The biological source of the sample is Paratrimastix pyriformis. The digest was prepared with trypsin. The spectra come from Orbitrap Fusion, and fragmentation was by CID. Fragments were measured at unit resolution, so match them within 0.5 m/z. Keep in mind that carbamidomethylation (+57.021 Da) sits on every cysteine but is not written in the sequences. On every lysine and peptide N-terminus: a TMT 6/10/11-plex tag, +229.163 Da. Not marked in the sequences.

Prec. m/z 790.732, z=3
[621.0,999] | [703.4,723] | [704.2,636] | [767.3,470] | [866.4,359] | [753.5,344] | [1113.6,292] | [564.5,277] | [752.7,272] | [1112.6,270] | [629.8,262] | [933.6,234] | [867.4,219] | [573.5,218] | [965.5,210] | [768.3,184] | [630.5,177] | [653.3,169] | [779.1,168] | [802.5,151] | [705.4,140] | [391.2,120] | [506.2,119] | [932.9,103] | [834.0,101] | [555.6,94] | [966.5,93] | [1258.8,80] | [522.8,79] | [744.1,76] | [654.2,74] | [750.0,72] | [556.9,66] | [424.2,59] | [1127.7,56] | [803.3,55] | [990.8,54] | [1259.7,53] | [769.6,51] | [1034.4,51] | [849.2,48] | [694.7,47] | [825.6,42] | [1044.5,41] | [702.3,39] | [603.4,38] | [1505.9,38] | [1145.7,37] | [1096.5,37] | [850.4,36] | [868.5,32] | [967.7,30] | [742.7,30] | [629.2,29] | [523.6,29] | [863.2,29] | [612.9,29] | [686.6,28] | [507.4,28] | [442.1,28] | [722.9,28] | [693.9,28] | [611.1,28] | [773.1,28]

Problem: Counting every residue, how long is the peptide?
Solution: Number of residues: 19.

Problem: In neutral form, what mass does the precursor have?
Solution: A neutral mass of 2369.174 Da follows from (m/z − 1.00728) × 3.

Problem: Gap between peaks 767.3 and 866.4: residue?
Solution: The step is 99.1; valine (V) has residue mass 99.1 and matches it.

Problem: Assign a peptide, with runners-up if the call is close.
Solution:
- SANTTPNETLFVVNFDSER - secure

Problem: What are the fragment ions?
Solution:
391.2 y3
506.2 y4
507.4 y4 isotope
556.9 y9++
564.5 b9-H2O++
573.5 b9++
603.4 b4
621.0 b10-H2O++
629.8 b10++
653.3 y5
654.2 y5 isotope
703.4 b11++
752.7 b12++
767.3 y6
768.3 y6 isotope
802.5 b13++
834.0 y14++
866.4 y7
867.4 y7 isotope
932.9 b15++
965.5 y8
966.5 y8 isotope
1044.5 b8
1112.6 y9
1258.8 b10
1259.7 b10 isotope

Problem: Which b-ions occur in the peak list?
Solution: b4, b8, b9, b10, b11, b12, b13 and b15.

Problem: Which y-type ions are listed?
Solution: y3, y4, y5, y6, y7, y8, y9 and y14.